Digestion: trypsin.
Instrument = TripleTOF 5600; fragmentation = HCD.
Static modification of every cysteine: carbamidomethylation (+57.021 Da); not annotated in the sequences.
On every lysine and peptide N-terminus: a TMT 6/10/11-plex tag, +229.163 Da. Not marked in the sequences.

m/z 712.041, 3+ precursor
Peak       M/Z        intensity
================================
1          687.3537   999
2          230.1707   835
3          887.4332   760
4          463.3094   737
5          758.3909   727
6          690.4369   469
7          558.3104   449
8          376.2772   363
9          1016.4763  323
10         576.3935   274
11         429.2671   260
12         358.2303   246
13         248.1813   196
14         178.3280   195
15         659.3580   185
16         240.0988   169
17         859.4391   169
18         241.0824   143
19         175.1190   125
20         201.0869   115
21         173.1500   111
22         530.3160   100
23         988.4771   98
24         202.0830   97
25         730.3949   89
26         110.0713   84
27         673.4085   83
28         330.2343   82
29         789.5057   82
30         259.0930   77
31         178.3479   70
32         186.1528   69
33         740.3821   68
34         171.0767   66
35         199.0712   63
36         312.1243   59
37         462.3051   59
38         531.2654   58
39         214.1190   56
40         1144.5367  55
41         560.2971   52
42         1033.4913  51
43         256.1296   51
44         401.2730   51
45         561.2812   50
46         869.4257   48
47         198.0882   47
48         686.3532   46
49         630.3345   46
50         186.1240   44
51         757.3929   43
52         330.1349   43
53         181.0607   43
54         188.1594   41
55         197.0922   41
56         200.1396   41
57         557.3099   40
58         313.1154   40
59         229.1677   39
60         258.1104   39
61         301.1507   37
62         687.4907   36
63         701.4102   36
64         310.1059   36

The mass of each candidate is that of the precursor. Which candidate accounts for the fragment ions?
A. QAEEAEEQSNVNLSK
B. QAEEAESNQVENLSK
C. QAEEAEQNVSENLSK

A, sequence QAEEAEEQSNVNLSK. Totals of matched b and y ions: 13 for A, 10 for B and 10 for C.

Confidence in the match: 0.99
Annotated peaks: NV-CO internal (186.1240); AE internal (201.0869); SN internal (202.0830); NV internal (214.1190); cleaved tag (230.1707); EQ-H2O internal (240.0988); EE-H2O internal (241.0824); EQ internal (258.1104); EE internal (259.0930); SNV internal (301.1507); a1 (330.2343); b1 (358.2303); y1 (376.2772); a2 (401.2730); b2 (429.2671); y2 (463.3094); a3 (530.3160); b3 (558.3104); y3 (576.3935); a4 (659.3580); y4-NH3 (673.4085); b4 (687.3537); y4 (690.4369); a5 (730.3949); b5-H2O (740.3821); b5 (758.3909); y5 (789.5057); a6 (859.4391); b6-H2O (869.4257); b6 (887.4332); a7 (988.4771); b7 (1016.4763); b8 (1144.5367)